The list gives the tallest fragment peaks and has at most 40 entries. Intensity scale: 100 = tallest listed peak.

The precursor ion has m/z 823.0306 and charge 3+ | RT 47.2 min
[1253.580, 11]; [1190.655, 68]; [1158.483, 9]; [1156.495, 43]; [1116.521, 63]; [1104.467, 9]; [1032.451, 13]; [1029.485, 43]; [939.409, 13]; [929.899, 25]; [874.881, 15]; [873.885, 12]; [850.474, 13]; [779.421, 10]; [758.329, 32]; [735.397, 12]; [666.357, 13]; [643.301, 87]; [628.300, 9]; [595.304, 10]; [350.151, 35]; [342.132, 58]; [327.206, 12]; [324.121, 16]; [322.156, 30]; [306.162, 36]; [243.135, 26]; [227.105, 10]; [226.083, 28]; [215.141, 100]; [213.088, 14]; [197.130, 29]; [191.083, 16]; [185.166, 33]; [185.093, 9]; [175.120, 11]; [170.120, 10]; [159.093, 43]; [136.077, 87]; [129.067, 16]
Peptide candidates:
#1 EIYWETDYNHSGTIDAHEMR	90%
Modified residues: none
Molecular formula: C107H151N29O37S
Theoretical neutral mass: 2466.0546 Da
Error: +6.2 ppm
Intensity explained: 59%
Protein match: Calpain-8 (CAPN8, A6NHC0)
Observed mass: 2466.070 Da
Identified fragments: 136.077 [immonium Y], 159.093 [immonium W], 175.120 [y1], 215.141 [a2], 243.135 [b2], 306.162 [y2], 322.156 [y5^2], 350.151 [internal-YW], 643.301 [y5], 758.329 [y6], 873.885 [y15^2], 929.899 [y16-NH3^2], 939.409 [b16-H2O^2], 1029.485 [y9], 1104.467 [y18-NH3^2], 1116.521 [y10], 1253.580 [y11]

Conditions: The material is from Homo sapiens. MS2 fragmentation method: HCD.